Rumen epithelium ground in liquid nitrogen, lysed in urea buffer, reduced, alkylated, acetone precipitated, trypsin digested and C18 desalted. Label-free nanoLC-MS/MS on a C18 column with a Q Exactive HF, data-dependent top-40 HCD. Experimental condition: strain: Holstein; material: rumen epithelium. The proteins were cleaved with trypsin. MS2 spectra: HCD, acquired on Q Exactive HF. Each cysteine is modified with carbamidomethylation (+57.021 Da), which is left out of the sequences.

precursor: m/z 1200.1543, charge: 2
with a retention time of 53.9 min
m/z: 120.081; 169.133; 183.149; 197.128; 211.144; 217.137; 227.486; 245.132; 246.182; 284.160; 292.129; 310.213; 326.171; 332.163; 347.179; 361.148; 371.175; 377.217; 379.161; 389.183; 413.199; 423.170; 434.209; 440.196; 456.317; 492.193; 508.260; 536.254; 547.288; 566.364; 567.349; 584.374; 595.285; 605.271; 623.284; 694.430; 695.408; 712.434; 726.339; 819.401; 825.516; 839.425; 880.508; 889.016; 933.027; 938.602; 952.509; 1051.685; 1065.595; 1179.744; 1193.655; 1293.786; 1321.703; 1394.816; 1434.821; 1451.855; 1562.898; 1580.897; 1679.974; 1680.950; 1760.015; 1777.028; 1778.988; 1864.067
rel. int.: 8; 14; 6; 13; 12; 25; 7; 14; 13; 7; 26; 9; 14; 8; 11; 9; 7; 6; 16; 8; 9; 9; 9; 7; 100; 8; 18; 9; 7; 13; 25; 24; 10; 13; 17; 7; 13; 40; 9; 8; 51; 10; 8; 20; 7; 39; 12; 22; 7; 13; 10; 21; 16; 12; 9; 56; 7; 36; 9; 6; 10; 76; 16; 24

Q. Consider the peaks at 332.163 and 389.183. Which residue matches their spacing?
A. A residue mass of 57.021, that of glycine (G), matches the observed gap of 57.020.

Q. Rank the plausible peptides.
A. MLSGFSPVEGTNQLLLQQPLVK 99%

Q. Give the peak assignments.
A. y4 (456.317), y16 (1777.028), y13 (1451.855), y7 (825.516), y6 (712.434), y8 (938.602), y14 (1580.897), SGF internal (292.129), a2 (217.137), y5-NH3 (567.349), y5 (584.374), y17 (1864.067), y9 (1051.685), y11 (1293.786), y16^2 (889.016), a5 (508.260), b6 (623.284), SGFS internal (379.161), PVE internal (326.171), b2 (245.132), PV-CO internal (169.133), y6-NH3 (695.408), y10 (1179.744), y2 (246.182), PV internal (197.128), b6-H2O (605.271), PL internal (211.144), y12 (1394.816), y16-NH3 (1760.015), PLV internal (310.213), b5 (536.254), y13-NH3 (1434.821), y15 (1679.974), SPVE internal (413.199), y16-NH3^2 (880.508), b8 (819.401), b3 (332.163), imm(F) (120.081), b4 (389.183), y14-H2O (1562.898), b4-H2O (371.175), SPV internal (284.160), PL-CO internal (183.149)